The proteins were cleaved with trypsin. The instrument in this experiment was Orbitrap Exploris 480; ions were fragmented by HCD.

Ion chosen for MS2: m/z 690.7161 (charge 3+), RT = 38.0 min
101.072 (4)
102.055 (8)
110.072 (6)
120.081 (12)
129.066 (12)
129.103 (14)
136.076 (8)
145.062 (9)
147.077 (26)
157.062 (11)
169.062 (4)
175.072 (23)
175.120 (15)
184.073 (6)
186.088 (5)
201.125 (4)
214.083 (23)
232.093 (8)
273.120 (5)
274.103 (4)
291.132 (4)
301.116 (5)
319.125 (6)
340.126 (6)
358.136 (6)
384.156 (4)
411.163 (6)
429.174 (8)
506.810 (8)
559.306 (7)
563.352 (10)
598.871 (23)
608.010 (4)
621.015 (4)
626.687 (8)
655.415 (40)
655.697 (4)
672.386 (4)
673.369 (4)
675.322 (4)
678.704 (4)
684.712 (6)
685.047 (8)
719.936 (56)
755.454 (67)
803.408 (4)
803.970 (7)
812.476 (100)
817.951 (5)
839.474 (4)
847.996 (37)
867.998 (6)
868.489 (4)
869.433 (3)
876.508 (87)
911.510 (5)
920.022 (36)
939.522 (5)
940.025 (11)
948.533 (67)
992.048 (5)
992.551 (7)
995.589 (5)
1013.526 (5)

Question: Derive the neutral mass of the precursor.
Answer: Subtract 1.00728 from the m/z and multiply the result by 3: 2069.126 Da.

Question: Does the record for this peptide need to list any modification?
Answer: No reportable modification.

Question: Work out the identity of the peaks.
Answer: 175.120 (y1 +R), 559.306 (y5), 672.386 (y6 +L), 506.810 (y9 2+ +ALR), 563.352 (y10 2+ +L), 598.871 (y11 2+ +A), 655.415 (y12 2+ +L), 719.936 (y13 2+ +E), 755.454 (y14 2+ +A), 812.476 (y15 2+ +N), 847.996 (y16 2+ +A), 876.508 (y17 2+ +G), 920.022 (y18 2+ +S), 948.533 (y19 2+ +G), 992.048 (y20 2+ +S), 175.072 (b2 +SS), 232.093 (b3 +G), 319.125 (b4 +S), 995.589 (y9-NH3), 803.970 (y15-NH3 2+), 839.474 (y16-NH3 2+), 867.998 (y17-NH3 2+), 911.510 (y18-NH3 2+), 939.522 (y19-H2O 2+), 940.025 (y19-NH3 2+), 157.062 (b2-H2O), 214.083 (b3-H2O), 301.116 (b4-H2O), 358.136 (b5-H2O), 429.174 (b6-H2O), 147.077 (a2), 291.132 (a4), 684.712 (parent-H2O 3+), 101.072 (int GA-CO), 129.066 (int GA), 145.062 (int SG), 186.088 (int AN), 273.120 (int GSGA), 102.055 (Imm-E), 685.047 (parent-H2O 3+ isotope), 992.551 (y20 2+ isotope)

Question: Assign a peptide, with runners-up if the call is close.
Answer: SSGSGANAELALALRLPGMVR, 0.99

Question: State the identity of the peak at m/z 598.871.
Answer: The peak at m/z 598.871 belongs to y11 2+, i.e. the last 11 residues (ALALRLPGMVR), charge 2+.

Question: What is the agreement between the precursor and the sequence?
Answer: The computed m/z is 690.7090; the error is therefore +10.3 ppm.

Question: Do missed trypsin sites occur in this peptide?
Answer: 1 skipped, after R15.